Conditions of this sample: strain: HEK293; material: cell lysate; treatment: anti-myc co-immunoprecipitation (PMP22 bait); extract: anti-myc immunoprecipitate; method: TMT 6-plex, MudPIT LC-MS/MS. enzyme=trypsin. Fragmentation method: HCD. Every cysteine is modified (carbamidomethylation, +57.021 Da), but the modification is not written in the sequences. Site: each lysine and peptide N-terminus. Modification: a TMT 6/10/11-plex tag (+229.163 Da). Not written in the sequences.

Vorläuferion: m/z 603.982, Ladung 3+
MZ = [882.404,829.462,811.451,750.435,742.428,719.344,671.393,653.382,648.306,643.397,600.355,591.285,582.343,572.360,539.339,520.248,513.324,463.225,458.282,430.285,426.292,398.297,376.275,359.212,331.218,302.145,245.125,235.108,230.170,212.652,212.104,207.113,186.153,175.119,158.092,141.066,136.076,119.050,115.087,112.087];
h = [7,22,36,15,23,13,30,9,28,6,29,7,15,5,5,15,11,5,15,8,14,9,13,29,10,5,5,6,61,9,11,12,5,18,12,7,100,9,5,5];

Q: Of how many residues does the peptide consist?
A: 18 residues in total.

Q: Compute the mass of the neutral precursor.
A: The calculation (m/z − 1.00728) × 3 returns 1808.924 Da.

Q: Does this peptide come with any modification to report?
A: No reportable modification.

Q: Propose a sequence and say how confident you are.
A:
1) PVSSAASVYAGAGGSGSR	0.99

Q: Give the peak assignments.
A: R-NH3 immonium at 112.087 | Y immonium at 136.076 | y1-NH3 at 158.092 | y1 at 175.119 | int YA-CO at 207.113 | tag ion at 230.170 | int YA at 235.108 | y2-NH3 at 245.125 | y3-NH3 at 302.145 | a2 at 398.297 | b2 at 426.292 | y5 at 463.225 | b3 at 513.324 | y6 at 520.248 | a4 at 572.360 | b4-H2O at 582.343 | y7 at 591.285 | b4 at 600.355 | a5 at 643.397 | y8 at 648.306 | b5-H2O at 653.382 | b5 at 671.393 | y9 at 719.344 | b6 at 742.428 | b7-H2O at 811.451 | b7 at 829.462 | y10 at 882.404

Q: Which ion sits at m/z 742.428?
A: At m/z 742.428: b6, corresponding to the first 6 residues (PVSSAA), charge 1+.

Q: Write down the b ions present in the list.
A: b2, b3, b4, b5, b6 and b7.

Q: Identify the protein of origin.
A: Keratin, type I cytoskeletal 18 (KRT18, P05783), residues 28 to 45.

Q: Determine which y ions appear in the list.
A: y1, y5, y6, y7, y8, y9 and y10.